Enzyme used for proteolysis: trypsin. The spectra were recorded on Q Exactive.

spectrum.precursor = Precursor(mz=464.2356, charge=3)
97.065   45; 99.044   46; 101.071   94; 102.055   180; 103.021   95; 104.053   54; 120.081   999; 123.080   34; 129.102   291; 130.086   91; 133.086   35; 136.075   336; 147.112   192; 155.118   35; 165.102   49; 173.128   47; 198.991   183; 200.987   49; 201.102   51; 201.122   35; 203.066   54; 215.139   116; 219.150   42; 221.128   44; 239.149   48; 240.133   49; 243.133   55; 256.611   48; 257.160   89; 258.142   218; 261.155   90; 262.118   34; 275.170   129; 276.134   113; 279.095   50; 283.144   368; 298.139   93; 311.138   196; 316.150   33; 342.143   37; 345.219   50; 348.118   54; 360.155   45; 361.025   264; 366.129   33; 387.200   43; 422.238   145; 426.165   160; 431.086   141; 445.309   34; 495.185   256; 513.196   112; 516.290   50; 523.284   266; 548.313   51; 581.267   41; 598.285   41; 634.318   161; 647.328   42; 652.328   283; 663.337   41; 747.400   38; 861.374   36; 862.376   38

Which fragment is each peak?
147.112  y1 +K
275.170  y2 +Q
422.238  y3 +F
523.284  y4 +T
652.328  y5 +E
311.138  b2 +FY
426.165  b3 +D
513.196  b4 +S
129.102  y1-18
130.086  y1-17
257.160  y2-18
258.142  y2-17
634.318  y5-18
747.400  y6-18
495.185  b4-18
283.144  a2
173.128  int. SI-28
201.122  int. SI
203.066  int. DS
215.139  int. LE-28
243.133  int. LE
276.134  int. FQ
279.095  int. YD
298.139  int. DSI-18
316.150  int. DSI
348.118  int. YDS-18
366.129  int. YDS
101.071  imm(Q)
102.055  imm(E)
120.081  imm(F)
136.075  imm(Y)

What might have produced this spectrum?
FYDSILETFQK
Match probability: 0.99
Also possible: n/a

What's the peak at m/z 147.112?
m/z: 147.112 | Ion: y1 | Description: the last residue (K), charge 1+

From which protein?
tRNA threonylcarbamoyladenosine dehydratase 1 (TCD1, P38756), residues 317 to 327.

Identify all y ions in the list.
y1, y2, y3, y4 and y5.